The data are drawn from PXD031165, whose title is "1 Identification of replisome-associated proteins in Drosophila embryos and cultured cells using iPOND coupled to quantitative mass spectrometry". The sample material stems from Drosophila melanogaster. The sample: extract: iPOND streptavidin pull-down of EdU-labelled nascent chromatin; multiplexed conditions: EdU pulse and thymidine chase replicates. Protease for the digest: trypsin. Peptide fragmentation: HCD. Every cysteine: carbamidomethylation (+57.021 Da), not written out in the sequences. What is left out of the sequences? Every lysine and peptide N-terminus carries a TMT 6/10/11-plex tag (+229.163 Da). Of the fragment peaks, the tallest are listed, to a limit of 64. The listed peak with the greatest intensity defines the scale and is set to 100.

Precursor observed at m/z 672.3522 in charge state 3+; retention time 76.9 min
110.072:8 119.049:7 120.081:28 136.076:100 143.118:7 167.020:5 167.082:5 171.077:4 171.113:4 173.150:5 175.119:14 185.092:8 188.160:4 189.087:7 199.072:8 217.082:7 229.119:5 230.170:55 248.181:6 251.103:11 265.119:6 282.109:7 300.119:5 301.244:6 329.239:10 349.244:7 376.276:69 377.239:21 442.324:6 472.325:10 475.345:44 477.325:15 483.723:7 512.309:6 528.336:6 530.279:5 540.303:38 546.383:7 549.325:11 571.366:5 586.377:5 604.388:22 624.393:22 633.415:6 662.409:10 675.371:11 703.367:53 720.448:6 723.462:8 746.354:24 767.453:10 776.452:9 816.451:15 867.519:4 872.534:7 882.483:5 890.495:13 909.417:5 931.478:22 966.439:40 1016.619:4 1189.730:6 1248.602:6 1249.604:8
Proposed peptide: FYYIDTTDYEVK
Est. probability: 0.99
Mods: only the fixed ones
Monoisotopic mass: 2014.0341 Da
Share of listed intensity explained: 61%
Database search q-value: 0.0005
Measured neutral mass: 2014.035 Da
Order not shown by the fragments: none
Fragment annotation:
mz,ion
376.28,y1 +K
475.35,y2 +V
604.39,y3 +E
767.45,y4 +Y
882.48,y5 +D
377.24,b1 +F
540.30,b2 +Y
703.37,b3 +Y
816.45,b4 +I
931.48,b5 +D
1248.60,b8 +TTD
586.38,y3-H2O
349.24,a1
512.31,a2
675.37,a3
189.09,DT-CO internal
199.07,DT-H2O internal
217.08,DT internal
229.12,ID internal
120.08,imm F
136.08,imm Y
230.17,intact tag
1249.60,b8 13C